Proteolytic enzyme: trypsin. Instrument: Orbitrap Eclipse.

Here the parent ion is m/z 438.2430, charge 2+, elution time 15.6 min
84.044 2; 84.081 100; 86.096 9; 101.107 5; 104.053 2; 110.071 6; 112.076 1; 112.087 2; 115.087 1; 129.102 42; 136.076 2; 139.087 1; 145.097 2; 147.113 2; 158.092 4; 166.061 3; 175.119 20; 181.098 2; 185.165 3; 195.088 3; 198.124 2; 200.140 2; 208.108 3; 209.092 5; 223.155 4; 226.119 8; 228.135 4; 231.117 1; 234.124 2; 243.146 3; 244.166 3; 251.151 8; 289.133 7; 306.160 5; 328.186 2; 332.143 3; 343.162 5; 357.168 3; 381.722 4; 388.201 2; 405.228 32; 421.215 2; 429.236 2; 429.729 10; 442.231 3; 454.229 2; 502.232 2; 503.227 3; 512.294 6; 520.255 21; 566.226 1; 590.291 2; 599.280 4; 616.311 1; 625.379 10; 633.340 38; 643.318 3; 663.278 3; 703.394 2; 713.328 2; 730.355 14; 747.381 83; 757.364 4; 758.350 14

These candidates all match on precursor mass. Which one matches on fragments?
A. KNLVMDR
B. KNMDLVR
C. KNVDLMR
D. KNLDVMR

It's D: KNLDVMR. For the b and y ions, the match counts are 5 for A, 4 for B, 5 for C and 7 for D.

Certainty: very high
Marked peaks: 84.081: imm(K-NH3) | 747.381: y6+ | 633.340: y5+ | 405.228: y3+ | 520.255: y4+ | 175.119: y1+ | 730.355: y6-NH3+ | 429.729: prec-NH3++ | 86.096: imm(L/I) | 226.119: b2-NH3+ | 289.133: y2-NH3+ | 306.160: y2+ | 101.107: a1+ | 343.162: NLD internal | 228.135: NL internal | 158.092: y1-NH3+ | 243.146: b2+ | 503.227: y4-NH3+ | 442.231: NLDV internal | 200.140: NL-CO internal | 388.201: y3-NH3+ | 429.236: prec-H2O++ | 112.087: imm(R-NH3) | 454.229: b4-NH3+ | 328.186: LDV internal | 104.053: imm(M) | 231.117: VM internal | 616.311: y5-NH3+